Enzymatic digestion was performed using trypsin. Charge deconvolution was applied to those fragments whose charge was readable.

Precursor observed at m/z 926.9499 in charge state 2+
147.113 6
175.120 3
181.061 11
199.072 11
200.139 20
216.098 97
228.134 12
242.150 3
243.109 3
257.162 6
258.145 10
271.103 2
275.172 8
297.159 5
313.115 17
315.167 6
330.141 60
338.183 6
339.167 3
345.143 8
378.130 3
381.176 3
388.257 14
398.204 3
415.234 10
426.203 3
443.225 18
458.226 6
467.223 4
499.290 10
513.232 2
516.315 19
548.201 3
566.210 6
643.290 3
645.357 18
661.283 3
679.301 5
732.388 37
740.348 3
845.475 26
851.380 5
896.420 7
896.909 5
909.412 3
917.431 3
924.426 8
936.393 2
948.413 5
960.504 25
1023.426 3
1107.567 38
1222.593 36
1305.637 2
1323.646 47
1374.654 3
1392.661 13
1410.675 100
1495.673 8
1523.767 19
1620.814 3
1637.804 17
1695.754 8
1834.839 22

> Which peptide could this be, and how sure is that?
SQNLSTDFDLSEQLQK - 99%

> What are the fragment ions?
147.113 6 y1
175.120 3 ?
181.061 11 ?
199.072 11 b2-NH3
200.139 20 int. NL-CO
216.098 97 b2
228.134 12 int. NL
242.150 3 int. QL
243.109 3 int. QN
257.162 6 y2-H2O
258.145 10 y2-NH3
271.103 2 ?
275.172 8 y2
297.159 5 int. NLS-H2O
313.115 17 b3-NH3
315.167 6 int. NLS
330.141 60 b3
338.183 6 ?
339.167 3 ?
345.143 8 int. SEQ
378.130 3 int. DFD
381.176 3 ?
388.257 14 y3
398.204 3 ?
415.234 10 ?
426.203 3 b4-NH3
443.225 18 b4
458.226 6 int. LSEQ
467.223 4 ?
499.290 10 y4-NH3
513.232 2 b5-NH3
516.315 19 y4
548.201 3 ?
566.210 6 ?
643.290 3 ?
645.357 18 y5
661.283 3 ?
679.301 5 ?
732.388 37 y6
740.348 3 ?
845.475 26 y7
851.380 5 ?
896.420 7 ?
896.909 5 ?
909.412 3 ?
917.431 3 ?
924.426 8 ?
936.393 2 ?
948.413 5 ?
960.504 25 y8
1023.426 3 ?
1107.567 38 y9
1222.593 36 y10
1305.637 2 y11-H2O
1323.646 47 y11
1374.654 3 ?
1392.661 13 y12-H2O
1410.675 100 y12
1495.673 8 ?
1523.767 19 y13
1620.814 3 ?
1637.804 17 y14
1695.754 8 ?
1834.839 22 ?

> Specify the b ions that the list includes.
b2, b3 and b4.

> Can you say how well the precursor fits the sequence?
The m/z should be 926.9498 in theory, so the error is +0.1 ppm.

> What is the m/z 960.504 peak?
The ion y8 gives the peak at m/z 960.504; it corresponds to the last 8 residues (DLSEQLQK), charge 1+.